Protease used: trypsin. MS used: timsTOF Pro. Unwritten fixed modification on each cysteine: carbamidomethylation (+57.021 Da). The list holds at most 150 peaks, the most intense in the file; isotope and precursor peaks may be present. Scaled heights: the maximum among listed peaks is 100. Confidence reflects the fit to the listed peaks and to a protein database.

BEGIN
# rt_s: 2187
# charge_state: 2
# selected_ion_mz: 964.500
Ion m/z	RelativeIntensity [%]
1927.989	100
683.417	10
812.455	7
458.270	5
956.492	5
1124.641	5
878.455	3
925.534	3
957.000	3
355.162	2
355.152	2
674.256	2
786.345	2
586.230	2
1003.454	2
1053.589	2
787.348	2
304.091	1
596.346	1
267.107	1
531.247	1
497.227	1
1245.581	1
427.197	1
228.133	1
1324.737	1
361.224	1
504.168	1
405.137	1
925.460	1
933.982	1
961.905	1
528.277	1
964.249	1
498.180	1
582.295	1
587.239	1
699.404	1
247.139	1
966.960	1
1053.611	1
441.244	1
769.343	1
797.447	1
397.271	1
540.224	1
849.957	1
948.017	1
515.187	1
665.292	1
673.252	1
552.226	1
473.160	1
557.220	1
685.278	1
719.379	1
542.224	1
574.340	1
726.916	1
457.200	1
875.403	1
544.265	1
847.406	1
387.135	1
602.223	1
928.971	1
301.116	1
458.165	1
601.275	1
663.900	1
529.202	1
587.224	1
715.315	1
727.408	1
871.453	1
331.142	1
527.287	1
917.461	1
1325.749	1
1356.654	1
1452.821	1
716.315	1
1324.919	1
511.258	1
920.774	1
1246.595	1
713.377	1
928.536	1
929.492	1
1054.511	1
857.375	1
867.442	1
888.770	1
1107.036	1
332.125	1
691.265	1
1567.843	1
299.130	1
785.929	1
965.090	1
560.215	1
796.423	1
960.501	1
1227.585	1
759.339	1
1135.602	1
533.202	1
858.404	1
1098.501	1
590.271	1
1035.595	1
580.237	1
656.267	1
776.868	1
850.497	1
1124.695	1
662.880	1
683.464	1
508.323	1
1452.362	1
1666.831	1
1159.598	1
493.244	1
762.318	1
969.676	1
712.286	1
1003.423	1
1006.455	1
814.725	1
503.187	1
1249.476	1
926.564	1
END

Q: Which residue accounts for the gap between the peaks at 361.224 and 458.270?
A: Taking the difference yields 97.046, in agreement with proline (P), residue mass 97.053.

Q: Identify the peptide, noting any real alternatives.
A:
- ATGMDGASIAQIEPKPVSR [near certain, 99%]

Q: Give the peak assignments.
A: 361.224 y3, 441.244 y4-NH3, 458.165 b5-H2O, 458.270 y4, 515.187 b6-H2O, 533.202 b6, 586.230 b7-H2O, 587.239 b7-H2O 13C, 662.880 y12^2, 673.252 b8-H2O, 683.417 y6, 691.265 b8, 726.916 y14^2, 786.345 b9-H2O, 787.348 b9-H2O 13C, 812.455 y7, 849.957 y16^2, 857.375 b10-H2O, 875.403 b10, 878.455 y17^2, 925.534 y8, 928.971 y18^2, 1003.454 b11, 1035.595 y9-H2O, 1053.611 y9, 1098.501 b12-H2O, 1124.641 y10, 1227.585 b13-H2O, 1245.581 b13, 1246.595 b13 13C, 1324.737 y12, 1325.749 y12 13C, 1452.821 y14, 1567.843 y15, 1666.831 b17, 1927.989 precursor

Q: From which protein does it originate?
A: Cell division protein FtsZ (ftsZ, B8H080), residues 316 to 334.